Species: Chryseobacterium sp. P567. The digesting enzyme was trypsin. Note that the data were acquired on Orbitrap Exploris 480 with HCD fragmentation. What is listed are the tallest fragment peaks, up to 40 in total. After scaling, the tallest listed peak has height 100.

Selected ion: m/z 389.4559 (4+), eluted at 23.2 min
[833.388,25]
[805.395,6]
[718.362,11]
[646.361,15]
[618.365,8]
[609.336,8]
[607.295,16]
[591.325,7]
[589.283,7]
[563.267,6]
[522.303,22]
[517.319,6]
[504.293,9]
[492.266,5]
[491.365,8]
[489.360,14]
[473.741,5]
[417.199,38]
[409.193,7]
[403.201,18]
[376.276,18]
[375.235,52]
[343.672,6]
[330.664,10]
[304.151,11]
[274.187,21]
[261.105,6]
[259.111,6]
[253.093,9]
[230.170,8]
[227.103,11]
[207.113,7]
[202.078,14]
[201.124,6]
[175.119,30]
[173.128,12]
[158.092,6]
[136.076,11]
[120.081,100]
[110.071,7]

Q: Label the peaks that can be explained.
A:
175.119  y1
274.187  y2
375.235  y3
522.303  y4
609.336  y5
253.093  b2
409.193  b3
607.295  b5
304.151  b5²⁺
833.388  b7
417.199  b7²⁺
473.741  b8²⁺
158.092  y1-NH3
504.293  y4-H2O
591.325  y5-H2O
589.283  b5-H2O
343.672  b6-H2O²⁺
805.395  a7
173.128  int(LS-CO)
201.124  int(LS)
227.103  int(PE)
492.266  int(HRPT)
110.071  Imm-H
120.081  Imm-F

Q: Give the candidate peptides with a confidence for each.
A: DHRPTPELSFTVR, 99%

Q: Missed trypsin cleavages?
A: None were missed.

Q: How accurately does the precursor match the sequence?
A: The theoretical value, m/z 389.4560, yields a relative error of -0.4 ppm.

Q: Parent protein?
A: Phospho-sugar mutase (EG352_04050, A0AAD0YTC9, Chryseobacterium indologenes), residues 120 to 132; the same sequence is also encoded elsewhere (other genes: 4).

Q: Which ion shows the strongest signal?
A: You are looking at Imm-F at m/z 120.081, which corresponds to the immonium ion of phenylalanine.